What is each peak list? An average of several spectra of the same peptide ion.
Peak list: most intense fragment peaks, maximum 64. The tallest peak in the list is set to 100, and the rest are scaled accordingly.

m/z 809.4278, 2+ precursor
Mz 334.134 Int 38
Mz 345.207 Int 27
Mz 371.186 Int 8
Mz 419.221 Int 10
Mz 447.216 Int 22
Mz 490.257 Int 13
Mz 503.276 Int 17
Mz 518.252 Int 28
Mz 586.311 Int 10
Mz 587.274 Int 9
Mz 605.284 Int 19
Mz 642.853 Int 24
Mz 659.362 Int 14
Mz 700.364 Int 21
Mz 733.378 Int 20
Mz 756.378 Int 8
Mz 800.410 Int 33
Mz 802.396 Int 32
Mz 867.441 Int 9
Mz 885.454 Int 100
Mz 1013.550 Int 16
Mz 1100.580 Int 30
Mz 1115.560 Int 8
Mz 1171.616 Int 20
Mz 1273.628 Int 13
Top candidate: AFDLASKPEGVGTPTK 99%
Chemical formula: C72H116N18O24
Calculated mass: 1616.8410 Da
Fragment ions:
Mz 334.134 Int 38 "b3"
Mz 345.207 Int 27 "y3"
Mz 371.186 Int 8 "?"
Mz 419.221 Int 10 "a4"
Mz 447.216 Int 22 "b4"
Mz 490.257 Int 13 "a5"
Mz 503.276 Int 17 "y5"
Mz 518.252 Int 28 "b5"
Mz 586.311 Int 10 "y12(2+)"
Mz 587.274 Int 9 "b6-18"
Mz 605.284 Int 19 "b6"
Mz 642.853 Int 24 "y13(2+)"
Mz 659.362 Int 14 "y7"
Mz 700.364 Int 21 "y14(2+)"
Mz 733.378 Int 20 "b7"
Mz 756.378 Int 8 "?"
Mz 800.410 Int 33 "p-18(2+)"
Mz 802.396 Int 32 "?"
Mz 867.441 Int 9 "y9-18"
Mz 885.454 Int 100 "y9"
Mz 1013.550 Int 16 "y10"
Mz 1100.580 Int 30 "y11"
Mz 1115.560 Int 8 "b11"
Mz 1171.616 Int 20 "y12"
Mz 1273.628 Int 13 "b13"

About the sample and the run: Biological source: Zea mays. Which fragmentation method? CID.